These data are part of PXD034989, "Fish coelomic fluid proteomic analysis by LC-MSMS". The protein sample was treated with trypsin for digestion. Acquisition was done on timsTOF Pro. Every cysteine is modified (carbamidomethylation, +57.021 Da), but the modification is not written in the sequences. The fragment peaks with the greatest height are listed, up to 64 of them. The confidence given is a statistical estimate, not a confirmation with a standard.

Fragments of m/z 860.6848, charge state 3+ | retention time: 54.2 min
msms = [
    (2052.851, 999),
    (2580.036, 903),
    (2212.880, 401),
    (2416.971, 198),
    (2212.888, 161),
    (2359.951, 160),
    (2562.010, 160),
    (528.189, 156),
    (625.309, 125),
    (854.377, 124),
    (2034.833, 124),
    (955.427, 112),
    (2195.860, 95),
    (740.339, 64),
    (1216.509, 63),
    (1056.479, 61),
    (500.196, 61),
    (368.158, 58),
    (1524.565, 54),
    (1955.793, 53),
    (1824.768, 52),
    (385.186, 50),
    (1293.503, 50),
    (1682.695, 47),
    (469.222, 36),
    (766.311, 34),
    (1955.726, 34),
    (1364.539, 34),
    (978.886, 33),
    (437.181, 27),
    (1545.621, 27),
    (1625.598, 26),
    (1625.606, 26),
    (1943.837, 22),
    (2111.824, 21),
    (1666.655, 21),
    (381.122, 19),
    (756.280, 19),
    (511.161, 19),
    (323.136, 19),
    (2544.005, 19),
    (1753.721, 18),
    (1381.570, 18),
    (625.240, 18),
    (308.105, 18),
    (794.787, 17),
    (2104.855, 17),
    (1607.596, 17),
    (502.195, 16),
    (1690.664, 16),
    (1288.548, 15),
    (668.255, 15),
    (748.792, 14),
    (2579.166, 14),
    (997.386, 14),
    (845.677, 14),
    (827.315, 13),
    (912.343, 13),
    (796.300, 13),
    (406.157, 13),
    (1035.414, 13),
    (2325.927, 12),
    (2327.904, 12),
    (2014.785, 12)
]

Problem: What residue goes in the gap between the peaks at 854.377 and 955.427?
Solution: Subtraction gives 101.050, which matches the residue mass of threonine (T) (101.048).

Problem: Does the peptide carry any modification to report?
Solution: No, none to report.

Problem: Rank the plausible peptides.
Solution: YGFCPMAAHEEACTTNDGVMYR
How sure: 99%
Also possible: none in contention

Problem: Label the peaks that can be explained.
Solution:
int(FC)	308.105
b3	368.158
y3	469.222
a4	500.196
b4	528.189
b5	625.240
y5	625.309
y6	740.339
b6	756.280
b7	827.315
y7	854.377
b16-17^2+	912.343
y8	955.427
b9	1035.414
y9	1056.479
y10	1216.509
b11	1293.503
b12	1364.539
b13	1524.565
y13	1545.621
b14-18	1607.596
b14	1625.606
y14	1682.695
y15	1753.721
y16	1824.768
b17	1955.726
y17	1955.793
y18-18	2034.833
y18	2052.851
b19	2111.824
y19-17	2195.860
y19	2212.888
y20	2359.951
y21	2416.971
parent	2580.036

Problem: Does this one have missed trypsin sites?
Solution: No, none.

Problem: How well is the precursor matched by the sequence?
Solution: -0.5 ppm, based on a calculated m/z of 860.6852.

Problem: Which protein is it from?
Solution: Fibronectin (LOC110528732, A0A8K9XWQ9, Oncorhynchus mykiss), residues 467 to 488 (shared; other genes: 4).

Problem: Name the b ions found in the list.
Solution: b3, b4, b5, b6, b7, b9, b11, b12, b13, b14, b17 and b19.